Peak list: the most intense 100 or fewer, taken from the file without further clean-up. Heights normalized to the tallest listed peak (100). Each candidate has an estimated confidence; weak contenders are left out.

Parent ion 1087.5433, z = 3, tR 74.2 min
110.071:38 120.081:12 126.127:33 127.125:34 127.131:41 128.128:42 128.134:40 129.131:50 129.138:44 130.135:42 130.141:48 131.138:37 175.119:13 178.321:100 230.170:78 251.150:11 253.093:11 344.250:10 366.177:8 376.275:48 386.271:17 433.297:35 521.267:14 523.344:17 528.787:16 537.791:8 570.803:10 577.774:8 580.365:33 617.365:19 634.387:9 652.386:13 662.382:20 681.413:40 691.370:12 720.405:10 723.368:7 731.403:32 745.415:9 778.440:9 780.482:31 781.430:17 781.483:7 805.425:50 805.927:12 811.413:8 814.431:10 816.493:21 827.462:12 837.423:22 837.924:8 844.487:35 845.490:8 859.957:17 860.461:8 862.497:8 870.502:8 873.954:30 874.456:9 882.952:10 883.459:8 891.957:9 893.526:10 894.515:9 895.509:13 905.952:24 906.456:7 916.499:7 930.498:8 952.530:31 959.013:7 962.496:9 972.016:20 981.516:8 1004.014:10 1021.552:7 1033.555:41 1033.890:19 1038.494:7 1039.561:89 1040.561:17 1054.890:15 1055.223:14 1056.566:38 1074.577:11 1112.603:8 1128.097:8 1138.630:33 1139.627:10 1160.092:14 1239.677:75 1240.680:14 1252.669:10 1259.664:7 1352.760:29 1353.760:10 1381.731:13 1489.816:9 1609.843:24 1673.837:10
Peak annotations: 376.275 y1, 433.297 y2, 580.365 y3, 681.413 y4, 780.482 y5, 895.509 y6, 952.530 y7, 1039.561 y8, 1138.630 y9, 1239.677 y10, 1352.760 y11, 1489.816 y12, 745.415 y12(2+), 1160.092 y19(2+), 386.271 b1, 662.382 b3, 577.774 b7(2+), 1021.552 y8-H2O, 972.016 y16-NH3(2+), 1128.097 y19-CH4SO(2+), 731.403 b4-H3PO4, 844.487 b5-H3PO4, 1056.566 b7-H3PO4, 528.787 b7-H3PO4(2+), 723.368 b10-H3PO4(2+), 1673.837 b12-H3PO4, 837.423 b12-H3PO4(2+), 905.952 b13-H3PO4(2+), 962.496 b14-H3PO4(2+), 634.387 a3, 1054.890 precursor-H3PO4(3+), 251.150 internal HL, 253.093 internal DH, 366.177 internal LDH, 110.071 immonium H, 120.081 immonium F, 230.170 cleaved tag, 126.127 tag reporter, 127.125 tag reporter, 127.131 tag reporter, 128.128 tag reporter, 128.134 tag reporter, 129.131 tag reporter, 129.138 tag reporter, 130.135 tag reporter, 130.141 tag reporter, 131.138 tag reporter, 781.483 y5 isotope, 837.924 b12-H3PO4(2+) isotope, 845.490 b5-H3PO4 isotope, 906.456 b13-H3PO4(2+) isotope, 1040.561 y8 isotope, 1055.223 precursor-H3PO4(3+) isotope, 1139.627 y9 isotope, 1240.680 y10 isotope, 1353.760 y11 isotope
Likeliest peptide: (+229.16)-RFES(+79.97)IPDM(+15.99)LELDHLTVSGDVTFGK(+229.16)
Conf.: 99%
Modified residues: a TMT 6/10/11-plex tag on the N-terminus, phosphorylation on S4, oxidation on M8 and a TMT 6/10/11-plex tag on K24; Elemental formula: C136[13C]8H229N32[15N]2O47PS; Share of listed intensity explained: 68%; Cleavages seen: 16 of 23; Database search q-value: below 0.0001; Protein match: UTP--glucose-1-phosphate uridylyltransferase (Ugp2, Q91ZJ5); Taxon: Mus musculus; Order not shown by the fragments: F2-E3, S4-I5, P6-D7, M8-D12

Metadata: Organism of origin: Mus musculus. Experimental condition: strain: C57BL/6J; material: quadriceps muscle; extract: TiO2 phosphopeptide enrichment (acetyl-lysine flow-through); sex: female; mixed groups: young, aged, aged + Corylin, pooled reference. Proteins were proteolysed with trypsin. Data acquired on Orbitrap Fusion Lumos.